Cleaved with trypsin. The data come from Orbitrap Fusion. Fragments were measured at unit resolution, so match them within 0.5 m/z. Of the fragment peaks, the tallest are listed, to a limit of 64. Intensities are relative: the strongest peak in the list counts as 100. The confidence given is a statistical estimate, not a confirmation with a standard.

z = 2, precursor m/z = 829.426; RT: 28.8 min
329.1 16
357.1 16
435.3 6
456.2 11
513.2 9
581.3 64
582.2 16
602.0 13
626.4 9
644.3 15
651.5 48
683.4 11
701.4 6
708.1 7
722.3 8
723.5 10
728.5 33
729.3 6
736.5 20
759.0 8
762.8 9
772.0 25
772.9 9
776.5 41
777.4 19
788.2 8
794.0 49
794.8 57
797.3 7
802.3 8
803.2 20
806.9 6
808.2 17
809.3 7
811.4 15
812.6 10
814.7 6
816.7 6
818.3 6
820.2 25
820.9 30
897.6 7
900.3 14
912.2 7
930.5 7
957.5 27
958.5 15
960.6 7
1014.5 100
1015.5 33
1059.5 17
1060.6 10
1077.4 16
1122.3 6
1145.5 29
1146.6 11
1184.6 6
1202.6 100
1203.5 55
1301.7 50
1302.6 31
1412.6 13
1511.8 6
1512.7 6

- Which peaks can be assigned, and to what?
  581.3: y5; 728.5: y6; 900.3: y8; 957.5: y9; 1014.5: y10; 1145.5: y11; 1202.6: y12; 602.0: y12²⁺; 1301.7: y13; 651.5: y13²⁺; 708.1: y14²⁺; 736.5: y15²⁺; 772.0: y16²⁺; 357.1: b4; 456.2: b5; 513.2: b6; 644.3: b7; 701.4: b8; 930.5: b11; 1077.4: b12; 1412.6: b15; 1511.8: b16; 1184.6: y12-H2O; 626.4: b7-H2O; 683.4: b8-H2O; 912.2: b11-H2O; 1059.5: b12-H2O; 329.1: a4; 811.4: y7-H2O or b10-H2O; 820.2: precursor-H2O²⁺; 582.2: y5 isotope; 729.3: y6 isotope; 958.5: y9 isotope; 1015.5: y10 isotope; 1060.6: b12-H2O isotope; 1146.6: y11 isotope; 1203.5: y12 isotope; 1302.6: y13 isotope; 1512.7: b16 isotope

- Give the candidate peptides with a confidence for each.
  DAGIVGMGGATFPTHVK - 99%

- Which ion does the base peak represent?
  The peak at m/z 1014.5 is y10: the last 10 residues (GGATFPTHVK), charge 1+.